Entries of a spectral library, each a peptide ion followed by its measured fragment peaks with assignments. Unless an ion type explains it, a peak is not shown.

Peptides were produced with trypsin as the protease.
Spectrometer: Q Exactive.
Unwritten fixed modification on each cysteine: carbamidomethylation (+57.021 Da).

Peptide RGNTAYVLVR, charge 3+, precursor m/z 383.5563
136.076 : 100 immonium Y
158.092 : 14 y1-17
175.119 : 95 y1
257.161 : 4 y2-17
274.187 : 6 y2
387.271 : 29 y3
401.226 : 12 a4
411.209 : 6 b4-18
429.219 : 27 b4
486.338 : 18 y4
500.256 : 20 b5
649.403 : 37 y5
Confidence: very strong